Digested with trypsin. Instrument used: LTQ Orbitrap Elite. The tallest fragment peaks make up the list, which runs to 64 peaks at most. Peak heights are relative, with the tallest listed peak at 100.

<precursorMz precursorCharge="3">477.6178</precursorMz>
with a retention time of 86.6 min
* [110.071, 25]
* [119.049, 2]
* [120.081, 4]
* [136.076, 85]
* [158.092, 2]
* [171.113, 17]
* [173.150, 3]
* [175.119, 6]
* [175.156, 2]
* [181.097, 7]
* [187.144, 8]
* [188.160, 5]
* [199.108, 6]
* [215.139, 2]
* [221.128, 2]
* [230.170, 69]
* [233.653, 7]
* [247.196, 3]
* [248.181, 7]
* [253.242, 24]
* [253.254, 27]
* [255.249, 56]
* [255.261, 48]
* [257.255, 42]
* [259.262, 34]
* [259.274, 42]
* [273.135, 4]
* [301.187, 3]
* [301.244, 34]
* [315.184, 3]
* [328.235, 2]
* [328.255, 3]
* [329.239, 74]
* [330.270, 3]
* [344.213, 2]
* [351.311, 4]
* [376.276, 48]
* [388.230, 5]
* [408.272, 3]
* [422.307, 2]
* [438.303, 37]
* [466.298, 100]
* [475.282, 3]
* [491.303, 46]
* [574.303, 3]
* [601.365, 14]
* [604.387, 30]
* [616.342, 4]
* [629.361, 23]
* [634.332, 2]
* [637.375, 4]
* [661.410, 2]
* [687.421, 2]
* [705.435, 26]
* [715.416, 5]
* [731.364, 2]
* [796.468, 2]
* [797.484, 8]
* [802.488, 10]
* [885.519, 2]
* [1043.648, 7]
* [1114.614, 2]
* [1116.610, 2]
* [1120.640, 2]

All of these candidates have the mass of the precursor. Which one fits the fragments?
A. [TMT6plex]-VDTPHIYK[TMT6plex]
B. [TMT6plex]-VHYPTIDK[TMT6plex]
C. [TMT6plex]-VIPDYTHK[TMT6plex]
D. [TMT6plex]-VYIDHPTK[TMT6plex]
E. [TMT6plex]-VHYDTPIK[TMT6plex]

B, which is [TMT6plex]-VHYPTIDK[TMT6plex].

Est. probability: 99%
Labelled peaks:
ion	m/z
y1	376.276
y2	491.303
y3	604.387
y4	705.435
y5	802.488
b1	329.239
b2	466.298
b2²⁺	233.653
b3	629.361
b3²⁺	315.184
y4-H2O	687.421
y4-H2O²⁺	344.213
a1	301.244
a2	438.303
a3	601.365
internal PT-CO	171.113
internal PT-H2O	181.097
internal TI-CO	187.144
internal PT	199.108
internal TI	215.139
imm(H)	110.071
imm(Y)	136.076
cleaved tag	230.170